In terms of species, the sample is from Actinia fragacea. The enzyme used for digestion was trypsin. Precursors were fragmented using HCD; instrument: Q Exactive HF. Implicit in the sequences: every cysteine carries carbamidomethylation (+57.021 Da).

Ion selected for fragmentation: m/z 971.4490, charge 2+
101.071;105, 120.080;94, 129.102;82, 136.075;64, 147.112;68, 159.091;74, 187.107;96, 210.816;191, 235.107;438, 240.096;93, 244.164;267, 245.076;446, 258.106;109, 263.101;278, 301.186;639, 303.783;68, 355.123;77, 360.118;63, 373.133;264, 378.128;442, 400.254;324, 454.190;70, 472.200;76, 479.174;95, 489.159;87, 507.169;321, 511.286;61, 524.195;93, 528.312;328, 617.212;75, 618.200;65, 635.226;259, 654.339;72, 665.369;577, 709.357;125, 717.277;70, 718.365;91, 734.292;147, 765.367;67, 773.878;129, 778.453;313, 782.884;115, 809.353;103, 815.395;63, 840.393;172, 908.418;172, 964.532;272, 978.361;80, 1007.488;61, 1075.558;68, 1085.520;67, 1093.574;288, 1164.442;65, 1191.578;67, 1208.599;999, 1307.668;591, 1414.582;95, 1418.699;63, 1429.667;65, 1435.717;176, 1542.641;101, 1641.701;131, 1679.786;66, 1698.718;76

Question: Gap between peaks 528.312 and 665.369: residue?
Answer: It works out to 137.057, which fits histidine (H) (residue mass 137.059).

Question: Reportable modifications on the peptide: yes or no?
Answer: Negative.

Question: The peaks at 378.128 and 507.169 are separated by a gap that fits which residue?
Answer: For a gap of 129.041, the match is glutamate (E), with residue mass 129.043.

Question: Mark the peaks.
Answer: y1 +K 147.112, y2 +P 244.164, y3 +G 301.186, y4 +V 400.254, y5 +Q 528.312, y6 +H 665.369, y7 +L 778.453, y8 +W 964.532, y9 +E 1093.574, y10 +D 1208.599, y11 +V 1307.668, y11 2+ 654.339, y12 +Q 1435.717, y12 2+ 718.365, y13 2+ +E 782.884, y14 +D 1679.786, y14 2+ 840.393, b2 +DF 263.101, b3 +D 378.128, b4 +E 507.169, b5 +Q 635.226, b6 +V 734.292, b8 +DE 978.361, b9 +W 1164.442, b11 +LH 1414.582, b12 +Q 1542.641, b13 +V 1641.701, b14 +G 1698.718, y1-H2O 129.102, y5-NH3 511.286, y9-H2O 1075.558, y10-NH3 1191.578, y12-NH3 1418.699, y12-H2O 2+ 709.357, y13-H2O 2+ 773.878, b3-H2O 360.118, b4-H2O 489.159, b5-H2O 617.212, b5-NH3 618.200, a2 235.107, a4 479.174, internal-EQ-H2O 240.096, internal-DE 245.076, internal-EQ 258.106, internal-DEQ-H2O 355.123, internal-DEQ 373.133, internal-DEQV 472.200, immonium Q 101.071, immonium F 120.080, immonium W 159.091

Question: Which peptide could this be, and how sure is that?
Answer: DFDEQVDEWLHQVGPK [0.99]